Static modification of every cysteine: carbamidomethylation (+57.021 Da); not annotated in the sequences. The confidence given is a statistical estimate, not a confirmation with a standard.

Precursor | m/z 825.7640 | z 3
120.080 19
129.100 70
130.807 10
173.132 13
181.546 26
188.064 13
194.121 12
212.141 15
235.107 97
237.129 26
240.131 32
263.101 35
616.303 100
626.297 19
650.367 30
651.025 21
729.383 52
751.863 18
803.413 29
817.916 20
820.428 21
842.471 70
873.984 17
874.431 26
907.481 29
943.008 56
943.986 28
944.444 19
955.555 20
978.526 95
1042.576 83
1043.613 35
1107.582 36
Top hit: DFEKAAGARGLSTESILIPRQSE (confidence 90%)
Modifications: none | Monoisotopic mass: 2474.2765 Da | Order taken from the database: D1-F2, E3-K4, G7-E14, P19-E23
Labelled peaks: {"120.080": "immonium F", "235.107": "a2", "263.101": "b2", "616.303": "y5", "729.383": "y6", "751.863": "b15-H2O++", "842.471": "y7", "907.481": "y17++", "943.008": "y18++", "955.555": "y8", "978.526": "y19++", "1042.576": "y9"}

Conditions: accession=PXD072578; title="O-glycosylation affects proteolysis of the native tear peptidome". The sample was sourced from Homo sapiens. Sample details: material: tear fluid; extract: endogenous peptides (10 kDa filtrate). Digestion: none; peptides measured without protease treatment. Data were collected with HCD fragmentation on Orbitrap Eclipse.